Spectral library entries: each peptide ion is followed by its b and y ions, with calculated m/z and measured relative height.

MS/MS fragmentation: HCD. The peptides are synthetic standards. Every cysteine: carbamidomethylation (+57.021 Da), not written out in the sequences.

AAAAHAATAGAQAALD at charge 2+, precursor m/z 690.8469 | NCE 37
1) (793.395 100) "b10"
2) (864.432 69) "b11"
3) (397.201 62) "b10^2"
4) (432.720 47) "b11^2"
5) (496.749 45) "b12^2"
6) (665.337 42) "b8"
7) (422.215 41) "b5"
8) (134.045 39) "y1"
9) (736.374 37) "b9"
10) (247.129 35) "y2"
11) (532.268 32) "b13^2"
12) (992.491 27) "b12"
13) (493.252 25) "b6"
14) (214.119 20) "b3"

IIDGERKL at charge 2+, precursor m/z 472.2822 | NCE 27
1) (717.389 100) "y6"
2) (415.740 32) "y7^2"
3) (227.175 21) "b2"
4) (602.362 20) "y5"
5) (830.473 17) "y7"
6) (359.198 10) "y6^2"
7) (342.202 5) "b3"
8) (416.298 3) "y3"
9) (301.685 2) "y5^2"
10) (406.735 2) "b7^2"
11) (545.341 1) "y4"
12) (812.462 1) "b7"
13) (132.102 1) "y1"
14) (528.266 1) "b5"
15) (684.367 1) "b6"
16) (260.197 1) "y2"
17) (399.224 1) "b4"

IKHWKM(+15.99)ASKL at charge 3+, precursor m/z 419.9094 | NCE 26
1) (572.818 100) "y9^2"
2) (508.771 99) "y8^2"
3) (563.813 21) "b9^2"
4) (347.213 16) "b5^2"
5) (242.186 15) "b2"
6) (440.241 14) "y7^2"
7) (565.301 13) "y5"
8) (132.102 12) "y1"
9) (499.766 11) "b8^2"
10) (418.266 7) "y4"
11) (879.476 6) "y7"
12) (693.396 6) "y6"
13) (379.245 6) "b3"
14) (260.197 4) "y2"
15) (283.154 2) "y5^2"
16) (1016.535 2) "y8"
17) (998.524 1) "b8"
18) (456.250 1) "b7^2"
19) (840.455 1) "b6"
20) (911.492 1) "b7"

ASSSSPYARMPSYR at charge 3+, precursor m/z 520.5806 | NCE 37
1) (570.785 100) "y9^2"
2) (701.333 99) "y12^2"
3) (657.817 57) "y11^2"
4) (522.258 49) "y8^2"
5) (522.267 49) "y4"
6) (614.301 45) "y10^2"
7) (175.119 41) "y1"
8) (744.849 40) "y13^2"
9) (159.076 24) "b2"
10) (653.308 17) "y5"
11) (440.727 13) "y7^2"
12) (338.182 4) "y2"
13) (405.208 3) "y6^2"
14) (425.214 3) "y3"
15) (261.637 1) "y4^2"

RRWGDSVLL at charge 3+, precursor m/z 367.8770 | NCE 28
1) (379.688 100) "b6^2"
2) (336.172 76) "b5^2"
3) (429.222 74) "b7^2"
4) (132.102 50) "y1"
5) (485.764 30) "b8^2"
6) (245.186 12) "y2"
7) (857.438 11) "b7"

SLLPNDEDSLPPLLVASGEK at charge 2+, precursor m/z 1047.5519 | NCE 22
1) (1010.588 100) "y10"
2) (890.952 91) "y17^2"
3) (1084.516 25) "b10"
4) (947.494 23) "y18^2"
5) (491.246 12) "y5"
6) (590.314 7) "y6"
7) (884.400 6) "b8"
8) (1325.731 6) "y13"
9) (1210.704 6) "y12"
10) (420.209 5) "y4"
11) (971.432 5) "b9"
12) (1123.672 5) "y11"
13) (703.398 5) "y7"
14) (640.330 4) "b6"
15) (913.535 4) "y9"
16) (1454.774 3) "y14"
17) (769.373 3) "b7"
18) (333.177 3) "y3"
19) (1780.896 3) "y17"
20) (1603.858 2) "b15"
21) (1569.801 2) "y15"
22) (525.303 2) "b5"
23) (1504.789 2) "b14"
24) (147.113 1) "y1"
25) (1391.705 1) "b13"
26) (201.123 1) "b2"
27) (314.207 1) "b3"
28) (1181.568 1) "b11"
29) (411.260 1) "b4"
30) (276.155 1) "y2"

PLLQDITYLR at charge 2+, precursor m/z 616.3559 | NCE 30
1) (211.144 100) "b2"
2) (1021.568 95) "y8"
3) (908.484 72) "y7"
4) (780.425 51) "y6"
5) (324.228 30) "b3"
6) (665.398 25) "y5"
7) (552.314 22) "y4"
8) (1134.652 22) "y9"
9) (781.445 17) "b7"
10) (175.119 13) "y1"
11) (567.314 12) "b5"
12) (452.287 12) "b4"
13) (451.266 8) "y3"
14) (288.203 5) "y2"
15) (511.287 5) "y8^2"
16) (454.745 3) "y7^2"
17) (680.398 3) "b6"
18) (567.830 2) "y9^2"

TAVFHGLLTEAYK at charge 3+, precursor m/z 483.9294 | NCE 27
1) (639.348 100) "y11^2"
2) (516.280 83) "y9^2"
3) (674.867 66) "y12^2"
4) (589.814 39) "y10^2"
5) (173.092 38) "b2"
6) (894.493 36) "y8"
7) (611.304 21) "y5"
8) (724.388 14) "y6"
9) (1031.552 11) "y9"
10) (381.213 9) "y3"
11) (147.113 9) "y1"
12) (310.176 9) "y2"
13) (510.256 7) "y4"
14) (726.393 6) "b7"
15) (837.472 5) "y7"
16) (613.309 3) "b6"
17) (839.477 3) "b8"
18) (306.155 3) "y5^2"
19) (272.160 2) "b3"
20) (1178.620 2) "y10"
21) (278.648 2) "b5^2"
22) (307.158 2) "b6^2"
23) (363.700 1) "b7^2"
24) (362.697 1) "y6^2"
25) (1140.605 1) "b11"
26) (556.288 1) "b5"
27) (470.766 1) "b9^2"
28) (940.525 1) "b9"
29) (1069.568 1) "b10"
30) (570.806 1) "b11^2"
31) (535.287 1) "b10^2"